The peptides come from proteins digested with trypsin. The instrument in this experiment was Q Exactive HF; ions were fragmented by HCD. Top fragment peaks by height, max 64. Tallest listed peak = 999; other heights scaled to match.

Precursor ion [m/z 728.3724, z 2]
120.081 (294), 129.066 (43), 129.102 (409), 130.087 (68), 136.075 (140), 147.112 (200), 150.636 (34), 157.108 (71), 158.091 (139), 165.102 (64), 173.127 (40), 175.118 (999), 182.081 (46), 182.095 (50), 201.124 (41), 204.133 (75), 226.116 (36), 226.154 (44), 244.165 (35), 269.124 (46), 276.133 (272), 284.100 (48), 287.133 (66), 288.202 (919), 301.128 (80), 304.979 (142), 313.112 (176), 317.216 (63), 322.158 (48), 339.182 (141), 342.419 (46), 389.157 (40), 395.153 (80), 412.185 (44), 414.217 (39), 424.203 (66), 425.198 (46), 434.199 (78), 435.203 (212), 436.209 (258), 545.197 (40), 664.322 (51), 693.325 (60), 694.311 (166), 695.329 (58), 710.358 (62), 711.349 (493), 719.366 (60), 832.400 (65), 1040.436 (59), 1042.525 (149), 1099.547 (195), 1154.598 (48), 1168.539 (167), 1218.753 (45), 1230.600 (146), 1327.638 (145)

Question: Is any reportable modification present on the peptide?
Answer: No.

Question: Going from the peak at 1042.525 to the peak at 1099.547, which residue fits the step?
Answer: Gap of 57.022 observed, consistent with residue mass 57.021 for glycine (G).

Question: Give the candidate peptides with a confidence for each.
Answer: KPMGPIHYEDIR
Probability: 99%

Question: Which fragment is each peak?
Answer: 175.12 [y1], 288.20 [y2], 695.33 [y5], 832.40 [y6], 1042.53 [y8], 1099.55 [y9], 1230.60 [y10], 1327.64 [y11], 664.32 [y11++], 226.15 [b2], 414.22 [b4], 1168.54 [b10], 157.11 [y1-H2O], 158.09 [y1-NH3], 339.18 [b3-H2O], 719.37 [p-H2O++], 301.13 [HY internal], 545.20 [HYED internal], 136.08 [immonium Y]